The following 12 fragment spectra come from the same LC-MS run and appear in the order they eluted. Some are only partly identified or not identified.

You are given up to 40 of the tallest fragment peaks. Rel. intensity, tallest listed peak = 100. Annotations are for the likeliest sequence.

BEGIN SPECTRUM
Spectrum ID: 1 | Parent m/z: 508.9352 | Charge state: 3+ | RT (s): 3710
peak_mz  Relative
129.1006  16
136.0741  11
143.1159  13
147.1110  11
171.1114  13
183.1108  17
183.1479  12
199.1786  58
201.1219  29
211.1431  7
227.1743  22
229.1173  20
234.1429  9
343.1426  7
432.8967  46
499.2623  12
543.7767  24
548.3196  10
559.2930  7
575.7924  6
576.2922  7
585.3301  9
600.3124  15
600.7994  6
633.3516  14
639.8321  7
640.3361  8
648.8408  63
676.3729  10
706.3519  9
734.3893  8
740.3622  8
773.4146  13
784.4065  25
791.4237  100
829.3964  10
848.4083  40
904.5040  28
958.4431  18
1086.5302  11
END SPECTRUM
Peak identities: y1-H2O (129.1006); y1 (147.1110); a2 (201.1219); b2 (229.1173); y11(3+) (432.8967); y9(2+) (543.7767); y5 (585.3301); y10(2+) (600.3124); y11-H2O(2+) (639.8321); y11-NH3(2+) (640.3361); y11(2+) (648.8408); y12(2+) (706.3519); y7 (829.3964); y8 (958.4431); y9 (1086.5302)
Peptide: LDPLKEEDSTHLK
Assignment confidence: very high, 99%
Modified residues: none | Calculated mass: 1523.7831 Da | Mass error: +0.4 ppm | Measured neutral mass: 1523.784 Da

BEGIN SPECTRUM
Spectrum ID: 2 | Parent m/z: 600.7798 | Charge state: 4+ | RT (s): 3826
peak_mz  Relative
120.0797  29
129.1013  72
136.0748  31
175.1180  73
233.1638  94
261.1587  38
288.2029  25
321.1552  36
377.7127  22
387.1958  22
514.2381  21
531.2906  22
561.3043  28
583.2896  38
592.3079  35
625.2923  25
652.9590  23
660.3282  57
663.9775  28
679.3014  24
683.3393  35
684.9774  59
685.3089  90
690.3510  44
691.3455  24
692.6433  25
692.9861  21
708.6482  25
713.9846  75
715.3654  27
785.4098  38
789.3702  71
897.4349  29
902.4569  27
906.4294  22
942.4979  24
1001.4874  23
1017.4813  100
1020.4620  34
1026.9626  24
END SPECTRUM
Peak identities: Imm-F (120.0797); y1 (175.1180); a2 (233.1638); b2 (261.1587); int GSNK (387.1958); y5 (561.3043); y18(3+) (684.9774); y18(3+) 13C (685.3089); y6 (690.3510); y19(3+) (713.9846); y8 (906.4294); y9 (1020.4620); y18(2+) (1026.9626)
Peptide: IFSPDSEKDM[Oxidation]LTNSEEGSNKR
Assignment confidence: high, 90%
Modified residues: oxidation on M10 | Calculated mass: 2399.0911 Da | Mass error: -0.4 ppm | Measured neutral mass: 2399.090 Da

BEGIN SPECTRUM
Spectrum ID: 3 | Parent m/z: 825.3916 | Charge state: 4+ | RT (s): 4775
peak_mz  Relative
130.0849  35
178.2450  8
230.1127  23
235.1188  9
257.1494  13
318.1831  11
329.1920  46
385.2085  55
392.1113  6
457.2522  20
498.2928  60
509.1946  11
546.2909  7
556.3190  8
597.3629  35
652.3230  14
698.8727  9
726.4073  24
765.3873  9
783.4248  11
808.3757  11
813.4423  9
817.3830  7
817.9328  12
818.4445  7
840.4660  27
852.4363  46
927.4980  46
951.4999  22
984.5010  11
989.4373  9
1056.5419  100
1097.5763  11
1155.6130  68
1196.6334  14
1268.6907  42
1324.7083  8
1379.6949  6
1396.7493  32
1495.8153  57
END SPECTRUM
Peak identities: y1-NH3 (130.0849); b2 (230.1127); y5 (652.3230); y6 (765.3873); y7 (852.4363); y8 (951.4999)
Peptide: TQVPHVYTM[+15.9949]SPTKEEMTQNEVSITC[+71.0371]MVK
Assignment confidence: very low, 35%
Alternative assignments: TQVPHVYTMSPTKEEM[+15.9949]TQNEVSITC[+71.0371]MVK (very low, 20%)
Measured neutral mass: 3297.537 Da

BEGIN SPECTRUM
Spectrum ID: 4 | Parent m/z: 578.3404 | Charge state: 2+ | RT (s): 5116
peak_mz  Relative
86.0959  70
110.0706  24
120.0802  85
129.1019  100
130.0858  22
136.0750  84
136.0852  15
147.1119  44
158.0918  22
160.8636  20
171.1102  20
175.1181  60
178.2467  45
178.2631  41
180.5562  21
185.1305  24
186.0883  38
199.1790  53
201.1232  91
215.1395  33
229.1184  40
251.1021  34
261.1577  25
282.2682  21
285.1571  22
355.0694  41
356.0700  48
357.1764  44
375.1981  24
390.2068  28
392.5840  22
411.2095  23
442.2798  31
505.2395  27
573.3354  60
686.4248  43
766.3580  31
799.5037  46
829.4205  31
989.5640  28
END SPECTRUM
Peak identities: Imm-L/I (86.0959); y1-H2O (129.1019); y1-NH3 (130.0858); y1 (147.1119); a2 (201.1232); b2 (229.1184); y2 (261.1577); b3 (357.1764); y3 (375.1981); y5 (573.3354); y6 (686.4248); y7 (799.5037)
Peptide: DLQLIVVNNK
Assignment confidence: very high, 99%
Modified residues: none | Calculated mass: 1154.6659 Da | Mass error: +0.3 ppm | Measured neutral mass: 1154.666 Da

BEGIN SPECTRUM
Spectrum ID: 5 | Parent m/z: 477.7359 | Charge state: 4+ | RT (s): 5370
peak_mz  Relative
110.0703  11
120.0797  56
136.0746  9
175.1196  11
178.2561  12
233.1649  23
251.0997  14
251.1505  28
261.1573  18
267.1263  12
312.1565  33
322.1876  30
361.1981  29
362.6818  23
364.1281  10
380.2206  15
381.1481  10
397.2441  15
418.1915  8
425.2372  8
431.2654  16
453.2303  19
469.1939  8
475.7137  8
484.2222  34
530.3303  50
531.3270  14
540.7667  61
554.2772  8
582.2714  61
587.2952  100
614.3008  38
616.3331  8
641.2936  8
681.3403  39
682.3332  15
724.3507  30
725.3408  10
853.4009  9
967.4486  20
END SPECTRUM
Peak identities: Imm-H (110.0703); Imm-F (120.0797); y1 (175.1196); b2 (251.1505); b3 (322.1876); y2 (361.1981); y5(2+) (362.6818); y6-H2O(2+) (418.1915); a4 (425.2372); b4 (453.2303); y7-NH3(2+) (475.7137); y7(2+) (484.2222); y8(2+) (540.7667); a5 (554.2772); b5 (582.2714); y4 (587.2952); y9(2+) (614.3008); b6 (681.3403); y5 (724.3507); y6 (853.4009); y7 (967.4486)
Peptide: LHAMEVFLNEHPEWR
Assignment confidence: very high, 99%
Modified residues: none | Calculated mass: 1906.9148 Da | Mass error: -0.2 ppm | Measured neutral mass: 1906.914 Da

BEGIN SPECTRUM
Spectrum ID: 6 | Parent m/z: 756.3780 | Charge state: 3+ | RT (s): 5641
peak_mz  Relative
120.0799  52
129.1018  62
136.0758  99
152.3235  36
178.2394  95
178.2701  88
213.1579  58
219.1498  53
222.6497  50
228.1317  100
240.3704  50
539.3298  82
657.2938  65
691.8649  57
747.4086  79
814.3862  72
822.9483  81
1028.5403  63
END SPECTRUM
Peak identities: Imm-F (120.0799); Imm-Y (136.0758); b2 (228.1317); y7 (814.3862)
Peptide: LNLNIEGFHNTTVSAFGYNR
Assignment confidence: low, 60%
Measured neutral mass: 2266.112 Da

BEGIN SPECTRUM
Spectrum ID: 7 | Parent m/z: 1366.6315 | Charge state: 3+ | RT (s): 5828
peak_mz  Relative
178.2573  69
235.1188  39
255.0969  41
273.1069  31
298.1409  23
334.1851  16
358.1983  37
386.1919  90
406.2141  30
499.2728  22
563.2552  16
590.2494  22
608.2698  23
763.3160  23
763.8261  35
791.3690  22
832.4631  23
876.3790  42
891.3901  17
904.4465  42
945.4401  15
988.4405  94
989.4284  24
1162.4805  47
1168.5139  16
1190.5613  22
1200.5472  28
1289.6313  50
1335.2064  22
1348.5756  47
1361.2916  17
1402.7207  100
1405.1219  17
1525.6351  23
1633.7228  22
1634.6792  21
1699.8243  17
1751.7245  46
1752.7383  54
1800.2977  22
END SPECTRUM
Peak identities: int PH (235.1188); b2-H2O (255.0969); b2 (273.1069); int PAE (298.1409); int PHV (334.1851); a3 (358.1983); b3 (386.1919); y4 (406.2141); b4 (499.2728); int PHVND (563.2552); y6-H2O (590.2494); y6 (608.2698); y14(2+) (763.3160); b7 (832.4631); y16(2+) (876.3790); y9 (891.3901); y10 (988.4405); y11 (1162.4805); b10 (1190.5613); b11 (1289.6313); y24(2+) (1348.5756); b12 (1402.7207); y25(2+) (1405.1219); y14 (1525.6351); y29(2+) (1633.7228); b15 (1699.8243); y16 (1751.7245); y16 13C (1752.7383); y32(2+) (1800.2977)
Peptide: [+42.0106]-TEILPHVNDEVLPAEYELNQPEPEHC[+71.0371]PGPESDMAGK
Assignment confidence: high, 90%
Measured neutral mass: 4096.873 Da

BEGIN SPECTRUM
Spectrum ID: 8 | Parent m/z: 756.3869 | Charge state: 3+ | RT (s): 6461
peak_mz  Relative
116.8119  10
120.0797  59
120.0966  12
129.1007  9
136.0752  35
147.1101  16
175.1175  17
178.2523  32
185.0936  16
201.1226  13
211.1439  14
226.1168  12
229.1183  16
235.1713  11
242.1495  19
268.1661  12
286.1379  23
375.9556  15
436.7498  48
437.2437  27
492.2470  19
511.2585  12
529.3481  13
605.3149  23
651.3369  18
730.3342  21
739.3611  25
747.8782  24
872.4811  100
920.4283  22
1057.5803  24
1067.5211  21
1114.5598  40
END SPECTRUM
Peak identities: Imm-F (120.0797); Imm-Y (136.0752); y1 (175.1175); a2 (201.1226); b2 (229.1183); int PGI (268.1661); y8(2+) (436.7498); y4 (492.2470); y5 (605.3149); y8 (872.4811); b9-H2O (1067.5211)
Peptide: IDDLEKIEEYFPGILDTTR
Assignment confidence: high, 90%
Modified residues: none | Calculated mass: 2266.1369 Da | Mass error: +0.9 ppm | Measured neutral mass: 2266.139 Da

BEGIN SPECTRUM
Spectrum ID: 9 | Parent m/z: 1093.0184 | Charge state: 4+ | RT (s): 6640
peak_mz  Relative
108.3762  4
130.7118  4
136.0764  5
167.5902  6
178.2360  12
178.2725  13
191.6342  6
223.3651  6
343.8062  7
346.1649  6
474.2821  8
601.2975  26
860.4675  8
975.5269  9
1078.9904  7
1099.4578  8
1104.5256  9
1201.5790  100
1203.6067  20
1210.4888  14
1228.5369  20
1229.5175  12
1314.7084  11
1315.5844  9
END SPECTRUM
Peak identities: Imm-Y (136.0764); y3 (474.2821); y10(2+) (601.2975); y7 (860.4675); y9 (1104.5256); y10 (1201.5790); b11-H2O (1210.4888); b11 (1228.5369)
Peptide: ETVHESNSGWTPVYVTDNLATMSIQYMLPEDDSAIIWR
Assignment confidence: low, 60%
Measured neutral mass: 4368.044 Da

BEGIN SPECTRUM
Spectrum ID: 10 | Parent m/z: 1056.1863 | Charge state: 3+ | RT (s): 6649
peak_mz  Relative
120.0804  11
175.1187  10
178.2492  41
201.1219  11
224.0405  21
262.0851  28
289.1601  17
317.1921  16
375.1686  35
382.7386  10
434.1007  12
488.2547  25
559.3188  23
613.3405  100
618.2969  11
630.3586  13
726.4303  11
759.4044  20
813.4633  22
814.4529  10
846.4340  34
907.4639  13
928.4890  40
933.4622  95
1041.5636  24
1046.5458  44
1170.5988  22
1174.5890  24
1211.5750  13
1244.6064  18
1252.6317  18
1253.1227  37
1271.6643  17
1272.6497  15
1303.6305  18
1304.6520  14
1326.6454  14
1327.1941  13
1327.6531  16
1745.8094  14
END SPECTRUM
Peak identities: Imm-F (120.0804); y1 (175.1187); int IS (201.1219); b2 (262.0851); y2 (289.1601); b3 (375.1686); b4 (488.2547); y5 (613.3405); b5-NH3 (618.2969); y6 (726.4303); y7 (813.4633); y8 (928.4890); y9 (1041.5636); y10 (1170.5988); y11 (1271.6643); y15 (1745.8094)
Peptide: NM[Oxidation]LIFPLFISDNPDDFTEIDSLPNINR
Assignment confidence: very high, 99%
Modified residues: oxidation on M2 | Calculated mass: 3165.5329 Da | Mass error: +1.3 ppm | Measured neutral mass: 3165.537 Da

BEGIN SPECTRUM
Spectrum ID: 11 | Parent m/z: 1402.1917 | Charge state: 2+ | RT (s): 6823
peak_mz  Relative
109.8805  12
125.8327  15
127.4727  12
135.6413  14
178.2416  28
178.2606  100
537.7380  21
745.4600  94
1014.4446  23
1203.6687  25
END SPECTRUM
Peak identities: y6 (745.4600); b9 (1014.4446); y10 (1203.6687)
Peptide: IDDEQADNLYLYFTEEVPQIFLK
Assignment confidence: low, 60%
Measured neutral mass: 2802.369 Da

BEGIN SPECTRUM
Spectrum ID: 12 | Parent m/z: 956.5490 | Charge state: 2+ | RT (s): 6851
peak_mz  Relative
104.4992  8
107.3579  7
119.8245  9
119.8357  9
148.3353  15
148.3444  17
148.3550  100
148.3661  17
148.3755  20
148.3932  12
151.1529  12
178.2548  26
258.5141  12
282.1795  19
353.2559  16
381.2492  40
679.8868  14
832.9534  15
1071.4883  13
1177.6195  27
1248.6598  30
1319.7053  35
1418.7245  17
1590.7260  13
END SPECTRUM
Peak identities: b3 (282.1795); a4 (353.2559); b4 (381.2492); y12 (1177.6195); y13 (1248.6598); y14 (1319.7053)
Peptide: LPAVLVAAGAFDAAVQALSK
Assignment confidence: high, 90%
Modified residues: none | Calculated mass: 1911.0829 Da | Mass error: +0.3 ppm | Measured neutral mass: 1911.083 Da

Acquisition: Conditions of this sample: organism: Saccharomyces cerevisiae. The proteins were cleaved with trypsin. Fragmentation used: HCD.